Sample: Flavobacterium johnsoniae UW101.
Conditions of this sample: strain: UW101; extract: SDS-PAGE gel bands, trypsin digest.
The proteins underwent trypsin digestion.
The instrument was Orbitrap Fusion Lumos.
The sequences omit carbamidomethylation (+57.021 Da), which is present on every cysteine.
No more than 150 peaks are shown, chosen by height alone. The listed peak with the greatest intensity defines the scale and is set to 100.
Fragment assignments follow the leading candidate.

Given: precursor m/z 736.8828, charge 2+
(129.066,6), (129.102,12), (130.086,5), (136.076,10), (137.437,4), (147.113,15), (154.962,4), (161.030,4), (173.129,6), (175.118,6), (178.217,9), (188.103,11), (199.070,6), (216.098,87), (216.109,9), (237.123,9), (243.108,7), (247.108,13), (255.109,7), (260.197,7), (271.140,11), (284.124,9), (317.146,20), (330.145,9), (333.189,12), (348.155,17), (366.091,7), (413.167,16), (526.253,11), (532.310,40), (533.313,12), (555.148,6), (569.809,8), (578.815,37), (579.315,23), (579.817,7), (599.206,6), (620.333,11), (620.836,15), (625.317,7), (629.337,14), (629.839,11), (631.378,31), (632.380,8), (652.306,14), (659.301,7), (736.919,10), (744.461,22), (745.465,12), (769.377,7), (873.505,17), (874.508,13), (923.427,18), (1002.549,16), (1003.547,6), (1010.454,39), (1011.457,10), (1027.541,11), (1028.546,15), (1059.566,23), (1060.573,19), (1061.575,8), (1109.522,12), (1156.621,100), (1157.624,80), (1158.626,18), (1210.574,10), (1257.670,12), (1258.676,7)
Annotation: y1 +K 147.113; y2 +L 260.197; y5 +GSQ 532.310; y6 +V 631.378; y7 +L 744.461; y8 +E 873.505; y9 +E 1002.549; y10 +G 1059.566; y11 +P 1156.621; y11^2+ 578.815; y12 +T 1257.670; y12^2+ 629.337; b2 +TN 216.098; b3 +T 317.146; y1-H2O 129.102; y1-NH3 130.086; y11-H2O^2+ 569.809; y12-H2O^2+ 620.333; b2-NH3 199.070; a2 188.103; internal-PGE 284.124; internal-PGEE 413.167; internal-PGEEL 526.253; internal-PGEELV 625.317; y5 isotope 533.313; y11^2+ isotope 579.315; y11^2+ 2nd isotope 579.817; y12-H2O^2+ isotope 620.836; y12^2+ isotope 629.839; y6 isotope 632.380; y7 isotope 745.465; y8 isotope 874.508; y9 isotope 1003.547; y10 isotope 1060.573; y10 2nd isotope 1061.575; y11 isotope 1157.624; y11 2nd isotope 1158.626; y12 isotope 1258.676
Call: TNTPGEELVGSQLK
Confidence: 0.99
Close rivals: none close
Modifications: none
Molecular formula: C62H105N17O24
Theoretical neutral mass: 1471.7518 Da
Share of listed intensity explained: 71%
Bond coverage: 10 of 13
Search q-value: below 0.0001
Source protein: YD repeat protein (Fjoh_0606, A5FMC0)
Species: Flavobacterium johnsoniae
Precursor neutral mass: 1471.751 Da
Likely co-fragmented peptide: YTTVSGVDGFDGTR (2+, m/z 737.84): y1 175.118; y3 333.189; y6 652.306; y9 923.427; y10 1010.454; y11 1109.522; y12 1210.574